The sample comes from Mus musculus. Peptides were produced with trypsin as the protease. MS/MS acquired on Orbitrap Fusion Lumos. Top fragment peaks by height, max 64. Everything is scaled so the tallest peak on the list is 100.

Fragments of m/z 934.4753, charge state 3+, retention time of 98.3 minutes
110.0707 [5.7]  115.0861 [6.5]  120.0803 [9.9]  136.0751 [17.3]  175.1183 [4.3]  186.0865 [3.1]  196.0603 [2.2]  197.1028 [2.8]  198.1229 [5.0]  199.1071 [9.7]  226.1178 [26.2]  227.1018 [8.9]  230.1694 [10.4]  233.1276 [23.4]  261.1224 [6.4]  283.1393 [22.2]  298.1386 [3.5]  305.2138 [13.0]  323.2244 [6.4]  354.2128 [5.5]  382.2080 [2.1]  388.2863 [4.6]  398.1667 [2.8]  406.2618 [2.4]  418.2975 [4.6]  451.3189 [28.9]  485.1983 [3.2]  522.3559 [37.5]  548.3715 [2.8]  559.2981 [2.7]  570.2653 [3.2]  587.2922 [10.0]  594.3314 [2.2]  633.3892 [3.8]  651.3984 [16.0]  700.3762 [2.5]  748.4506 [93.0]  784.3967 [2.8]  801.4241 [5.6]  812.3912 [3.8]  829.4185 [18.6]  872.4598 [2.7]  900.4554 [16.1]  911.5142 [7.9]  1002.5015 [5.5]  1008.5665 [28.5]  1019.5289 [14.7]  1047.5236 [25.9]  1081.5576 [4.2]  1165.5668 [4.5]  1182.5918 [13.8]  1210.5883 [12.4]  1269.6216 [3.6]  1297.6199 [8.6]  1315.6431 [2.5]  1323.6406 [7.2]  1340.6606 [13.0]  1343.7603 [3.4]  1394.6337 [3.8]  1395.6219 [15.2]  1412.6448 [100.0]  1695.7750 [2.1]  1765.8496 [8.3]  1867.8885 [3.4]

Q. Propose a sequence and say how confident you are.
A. RGPFELEAFYSDPQGVPYPEAK(tmtpro) (very strong)

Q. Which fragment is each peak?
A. 120.0803 = F immonium, 136.0751 = Y immonium, 186.0865 = int. QG, 197.1028 = b2-17, 198.1229 = int. PQ-28, 199.1071 = int. PE-28, 226.1178 = int. PQ, 227.1018 = int. PE, 233.1276 = int. PY-28, 261.1224 = int. PY, 283.1393 = int. PQG, 298.1386 = int. PEA, 305.2138 = intact tag, 382.2080 = int. PQGV, 398.1667 = int. DPQG, 451.3189 = y1, 522.3559 = y2, 559.2981 = a5, 570.2653 = b5-17, 587.2922 = b5, 633.3892 = y3-18, 651.3984 = y3, 700.3762 = b6, 748.4506 = y4, 801.4241 = a7, 812.3912 = b7-17, 829.4185 = b7, 872.4598 = a8, 900.4554 = b8, 911.5142 = y5, 1008.5665 = y6, 1019.5289 = a9, 1047.5236 = b9, 1182.5918 = a10, 1210.5883 = b10, 1269.6216 = a11, 1297.6199 = b11, 1394.6337 = b12-18, 1395.6219 = b12-17, 1412.6448 = b12